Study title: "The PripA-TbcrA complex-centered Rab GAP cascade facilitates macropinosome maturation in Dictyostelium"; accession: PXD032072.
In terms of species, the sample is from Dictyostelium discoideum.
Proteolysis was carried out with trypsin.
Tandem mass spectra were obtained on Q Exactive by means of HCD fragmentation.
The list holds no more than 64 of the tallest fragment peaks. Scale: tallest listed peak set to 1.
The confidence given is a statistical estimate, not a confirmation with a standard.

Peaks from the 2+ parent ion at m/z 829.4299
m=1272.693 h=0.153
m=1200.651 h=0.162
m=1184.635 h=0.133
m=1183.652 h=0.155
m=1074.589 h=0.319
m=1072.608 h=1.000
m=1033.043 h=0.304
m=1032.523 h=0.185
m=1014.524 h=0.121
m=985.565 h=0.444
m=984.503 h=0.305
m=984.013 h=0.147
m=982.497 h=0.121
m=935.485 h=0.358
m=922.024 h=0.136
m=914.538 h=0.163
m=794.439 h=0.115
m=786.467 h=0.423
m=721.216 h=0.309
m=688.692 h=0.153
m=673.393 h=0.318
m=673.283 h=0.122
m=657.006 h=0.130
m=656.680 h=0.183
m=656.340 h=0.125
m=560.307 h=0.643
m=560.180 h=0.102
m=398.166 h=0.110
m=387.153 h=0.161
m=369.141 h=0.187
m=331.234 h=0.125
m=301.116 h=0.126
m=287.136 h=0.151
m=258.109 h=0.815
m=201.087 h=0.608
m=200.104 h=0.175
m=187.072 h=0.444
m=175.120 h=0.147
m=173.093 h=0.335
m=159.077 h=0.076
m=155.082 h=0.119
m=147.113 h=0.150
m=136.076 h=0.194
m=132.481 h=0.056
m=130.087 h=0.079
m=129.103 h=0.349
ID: AEGEAQSAQLINDAIK, probability 0.99
PTMs: none; Theoretical neutral mass: 1656.8319 Da; Cleavages seen: 12 of 15; Protein's organism: Dictyostelium discoideum; Neutral mass: 1656.845 Da
Assignments: 129.10 = y1-H2O, 130.09 = y1-NH3, 147.11 = y1, 159.08 = internal SA, 173.09 = a2, 187.07 = internal EG, 200.10 = internal AQ, 201.09 = b2, 258.11 = b3, 287.14 = internal AQS, 301.12 = internal NDA, 331.23 = y3, 369.14 = b4-H2O, 387.15 = b4, 560.31 = y5, 673.28 = b7, 673.39 = y6, 786.47 = y7, 914.54 = y8, 985.57 = y9, 1072.61 = y10, 1183.65 = y11-NH3, 1200.65 = y11